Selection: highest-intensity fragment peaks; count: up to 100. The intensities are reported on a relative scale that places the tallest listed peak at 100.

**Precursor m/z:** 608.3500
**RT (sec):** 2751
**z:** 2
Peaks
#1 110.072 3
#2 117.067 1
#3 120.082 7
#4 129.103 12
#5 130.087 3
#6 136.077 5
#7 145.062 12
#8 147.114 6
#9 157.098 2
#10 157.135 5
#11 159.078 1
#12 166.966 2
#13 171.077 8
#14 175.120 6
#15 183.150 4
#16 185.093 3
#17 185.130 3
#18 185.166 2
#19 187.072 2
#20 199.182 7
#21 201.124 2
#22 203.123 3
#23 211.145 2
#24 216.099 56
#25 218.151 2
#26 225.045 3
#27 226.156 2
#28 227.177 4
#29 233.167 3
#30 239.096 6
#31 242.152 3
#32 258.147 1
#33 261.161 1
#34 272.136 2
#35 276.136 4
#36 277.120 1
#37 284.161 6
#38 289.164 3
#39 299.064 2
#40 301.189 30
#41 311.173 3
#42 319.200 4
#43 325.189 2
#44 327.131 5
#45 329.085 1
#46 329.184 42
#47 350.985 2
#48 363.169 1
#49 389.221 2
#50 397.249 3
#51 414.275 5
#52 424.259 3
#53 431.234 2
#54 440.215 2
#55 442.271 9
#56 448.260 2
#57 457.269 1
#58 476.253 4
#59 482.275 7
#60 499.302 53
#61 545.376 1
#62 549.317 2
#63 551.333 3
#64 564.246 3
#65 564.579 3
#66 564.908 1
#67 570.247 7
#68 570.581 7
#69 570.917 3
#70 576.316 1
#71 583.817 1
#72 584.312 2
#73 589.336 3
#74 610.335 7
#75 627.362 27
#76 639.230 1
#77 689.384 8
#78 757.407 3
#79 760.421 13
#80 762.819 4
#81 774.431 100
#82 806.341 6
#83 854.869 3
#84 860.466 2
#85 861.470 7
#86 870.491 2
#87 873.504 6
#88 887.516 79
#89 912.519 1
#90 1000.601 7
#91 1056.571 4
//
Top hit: SGAIIFQPINR [0.99]
PTMs: none | Chemical formula: C55H90N16O15 | Theoretical neutral mass: 1214.6772 Da | Precursor mass error: +6.8 ppm | Share of listed intensity explained: 72% | Protein: Breast cancer anti-estrogen resistance protein 3 (BCAR3, O75815) | Protein positions: 245-255 | Residues the ladder does not order: S1-G2, P8-I9
Ions assigned:
y6	774.431
y7	887.516
b3	216.099
y4	499.302
b4	329.184
a4	301.189
y5	627.362
b2	145.062
b5	442.271
y8	1000.601
y4-NH3	482.275
imm(F)	120.082
int. II-CO	199.182
y5-NH3	610.335
y1	175.120
a5	414.275
int. AI-CO	157.135
int. FQ	276.136
int. II	227.177
int. PI-CO	183.150
b4-H2O	311.173
y6-NH3	757.407
int. AI	185.130
b5-H2O	424.259
int. GAI	242.152
int. IF-CO	233.167
y2	289.164
b6	589.336
int. IFQ	389.221
y2-NH3	272.136
int. PI	211.145
y7-NH3	870.491
int. PIN	325.189
a2	117.067
int. IF	261.161

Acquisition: organism=Homo sapiens. Spectra were acquired by HCD fragmentation.